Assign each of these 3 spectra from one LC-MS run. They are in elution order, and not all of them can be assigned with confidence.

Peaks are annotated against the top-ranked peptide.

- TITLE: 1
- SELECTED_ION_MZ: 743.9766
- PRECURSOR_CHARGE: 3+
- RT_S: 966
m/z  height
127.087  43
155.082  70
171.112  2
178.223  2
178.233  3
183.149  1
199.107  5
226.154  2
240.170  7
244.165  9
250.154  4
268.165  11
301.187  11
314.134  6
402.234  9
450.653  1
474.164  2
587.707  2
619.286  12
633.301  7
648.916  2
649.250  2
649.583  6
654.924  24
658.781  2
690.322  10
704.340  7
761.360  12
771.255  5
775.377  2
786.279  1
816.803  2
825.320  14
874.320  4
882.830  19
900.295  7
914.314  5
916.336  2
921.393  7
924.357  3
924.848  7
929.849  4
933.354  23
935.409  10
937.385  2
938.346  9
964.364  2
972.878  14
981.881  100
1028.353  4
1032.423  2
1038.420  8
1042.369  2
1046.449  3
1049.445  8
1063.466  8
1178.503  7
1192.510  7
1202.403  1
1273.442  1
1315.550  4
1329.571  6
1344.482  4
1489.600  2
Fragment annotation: 127.087 a2; 155.082 b2; 171.112 int PT-CO; 199.107 int PT; 226.154 y2-H2O; 240.170 a3; 244.165 y2; 250.154 b3-H2O; 268.165 b3; 301.187 y3; 314.134 int PTD; 402.234 y4; 474.164 int PTDC(+57.02); 619.286 y6; 654.924 y17+++; 690.322 y7; 761.360 y8; 816.803 y14-NH3++; 825.320 y14++; 874.320 y15-NH3++; 882.830 y15++; 921.393 y9; 924.357 y16-H2O++; 924.848 y16-NH3++; 933.354 y16++; 972.878 y17-H2O++; 981.881 y17++; 1032.423 y10-NH3; 1038.420 y18++; 1049.445 y10; 1315.550 y12; 1489.600 y13
Candidate sequences:
1. GPLPTDC(+57.02)C(+71.04)HEQC(+57.02)AAGC(+57.02)TGPK	90%
Chemical formula: C88H140N28O32S4
Calculated mass: 2228.9071 Da
Protein's organism: Homo sapiens

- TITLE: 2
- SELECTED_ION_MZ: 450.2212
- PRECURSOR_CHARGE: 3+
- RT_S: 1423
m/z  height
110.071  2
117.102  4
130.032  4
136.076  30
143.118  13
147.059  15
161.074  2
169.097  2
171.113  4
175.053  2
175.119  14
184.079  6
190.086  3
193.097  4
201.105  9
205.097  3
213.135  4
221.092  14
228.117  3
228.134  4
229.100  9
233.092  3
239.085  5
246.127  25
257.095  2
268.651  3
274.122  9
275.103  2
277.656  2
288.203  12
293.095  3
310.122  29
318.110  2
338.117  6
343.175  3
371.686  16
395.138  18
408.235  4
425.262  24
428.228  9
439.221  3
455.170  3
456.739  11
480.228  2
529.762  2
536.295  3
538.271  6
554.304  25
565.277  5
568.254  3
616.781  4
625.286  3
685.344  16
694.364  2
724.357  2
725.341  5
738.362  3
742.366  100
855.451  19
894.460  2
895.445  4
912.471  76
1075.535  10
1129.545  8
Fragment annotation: 110.071 imm(H); 136.076 imm(Y); 143.118 int GL-CO; 171.113 int GL; 175.119 y1; 193.097 int YG-CO; 213.135 y3++; 221.092 int YG; 228.134 int GLG; 246.127 a2; 268.651 y4-H2O++; 274.122 b2; 277.656 y4++; 288.203 y2; 310.122 int C(+71.04)Y-CO; 318.110 int GME; 338.117 int C(+71.04)Y; 343.175 y5++; 371.686 y6++; 395.138 int C(+71.04)YG; 408.235 y3-NH3; 425.262 y3; 428.228 y7++; 455.170 int GMEH; 456.739 y8++; 529.762 y9-NH3++; 536.295 y4-H2O; 538.271 y9++; 554.304 y4; 616.781 y10-NH3++; 685.344 y5; 724.357 y6-H2O; 725.341 y6-NH3; 742.366 y6; 855.451 y7; 894.460 y8-H2O; 895.445 y8-NH3; 912.471 y8; 1075.535 y9
Candidate sequences:
1. VC(+71.04)YGLGMEHLR	70%
2. something else	30%

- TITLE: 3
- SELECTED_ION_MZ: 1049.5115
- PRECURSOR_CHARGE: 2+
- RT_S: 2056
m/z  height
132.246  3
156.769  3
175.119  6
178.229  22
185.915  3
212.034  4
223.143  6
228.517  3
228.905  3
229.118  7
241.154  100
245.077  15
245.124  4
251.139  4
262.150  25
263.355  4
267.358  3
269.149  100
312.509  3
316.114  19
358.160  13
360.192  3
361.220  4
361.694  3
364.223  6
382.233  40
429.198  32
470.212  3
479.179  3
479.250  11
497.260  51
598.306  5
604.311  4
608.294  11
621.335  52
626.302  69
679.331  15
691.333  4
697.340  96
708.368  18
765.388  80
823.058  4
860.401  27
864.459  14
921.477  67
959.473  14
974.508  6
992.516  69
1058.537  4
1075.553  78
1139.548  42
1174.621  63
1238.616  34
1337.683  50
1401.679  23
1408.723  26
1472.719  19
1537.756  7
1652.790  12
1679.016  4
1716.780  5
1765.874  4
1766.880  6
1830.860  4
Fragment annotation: 175.119 y1; 229.118 int LD; 241.154 a2; 245.077 int DE; 245.124 y2-NH3; 251.139 b2-H2O; 262.150 y2; 269.149 b2; 316.114 int DEA; 358.160 int LDE; 360.192 int PYV; 361.220 y3; 364.223 b3-H2O; 382.233 b3; 429.198 int LDEA; 479.179 int DEAY; 479.250 b4-H2O; 497.260 b4; 598.306 a5; 604.311 y5-NH3; 608.294 b5-H2O; 621.335 y5; 626.302 b5; 679.331 b6-H2O; 691.333 y6-NH3; 697.340 b6; 708.368 y6; 765.388 y7; 860.401 b7; 864.459 y8; 921.477 y9; 959.473 b8; 974.508 y10-H2O; 992.516 y10; 1075.553 y11-CH4SO; 1139.548 y11; 1174.621 y12-CH4SO; 1238.616 y12; 1337.683 y13-CH4SO; 1401.679 y13; 1408.723 y14-CH4SO; 1472.719 y14; 1537.756 y15-CH4SO; 1652.790 y16-CH4SO; 1716.780 y16; 1765.874 y17-CH4SO; 1766.880 y17-CH4SO isotope
Candidate sequences:
1. (+26.02)-EILDEAYVM(+15.99)AGVGSPYVSR	90%
Calculated mass: 2097.0089 Da
Protein's organism: Homo sapiens

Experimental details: The sample was prepared from Homo sapiens. Sample details: material: ErbB2 immunoprecipitate, gel band. The digestion used trypsin. For these measurements the instrument was Orbitrap Fusion and fragmentation was done by HCD.